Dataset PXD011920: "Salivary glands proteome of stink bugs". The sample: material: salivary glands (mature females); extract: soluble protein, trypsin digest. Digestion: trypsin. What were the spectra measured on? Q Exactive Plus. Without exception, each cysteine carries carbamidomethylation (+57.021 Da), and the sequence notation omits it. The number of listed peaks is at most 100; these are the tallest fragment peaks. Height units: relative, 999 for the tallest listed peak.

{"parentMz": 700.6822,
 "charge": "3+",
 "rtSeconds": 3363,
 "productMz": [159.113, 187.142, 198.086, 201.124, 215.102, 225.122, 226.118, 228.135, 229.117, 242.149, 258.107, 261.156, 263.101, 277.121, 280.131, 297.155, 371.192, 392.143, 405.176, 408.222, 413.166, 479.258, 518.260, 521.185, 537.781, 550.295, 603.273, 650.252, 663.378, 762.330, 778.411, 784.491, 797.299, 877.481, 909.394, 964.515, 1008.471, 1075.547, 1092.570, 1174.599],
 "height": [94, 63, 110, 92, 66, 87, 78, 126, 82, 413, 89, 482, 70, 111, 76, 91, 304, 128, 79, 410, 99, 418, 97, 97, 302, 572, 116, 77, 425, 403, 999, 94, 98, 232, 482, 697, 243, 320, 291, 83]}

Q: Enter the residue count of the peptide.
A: The peptide has 18 residues.

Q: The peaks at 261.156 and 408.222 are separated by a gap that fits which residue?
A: The two peaks differ by 147.066; this matches phenylalanine (F), residue mass 147.068.

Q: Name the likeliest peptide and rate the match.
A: IQEFEDFVQSVDIAAFNK (0.99)

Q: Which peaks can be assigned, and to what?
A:
261.156 y(2)
408.222 y(3)
479.258 y(4)
550.295 y(5)
663.378 y(6)
778.411 y(7)
877.481 y(8)
964.515 y(9)
1092.570 y(10)
242.149 b(2)
371.192 b(3)
518.260 b(4)
762.330 b(6)
909.394 b(7)
1008.471 b(8)
1075.547 y(10)-NH3
537.781 y(10)-H2O²⁺
1174.599 y(11)-NH3
225.122 b(2)-NH3
201.124 DI-CO internal
215.102 VD internal
228.135 VQ internal
229.117 DI internal
258.107 QE internal
263.101 DF internal
277.121 EF internal
392.143 FED internal
405.176 QEF internal
521.185 EFED internal

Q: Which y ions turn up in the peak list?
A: y2, y3, y4, y5, y6, y7, y8, y9 and y10.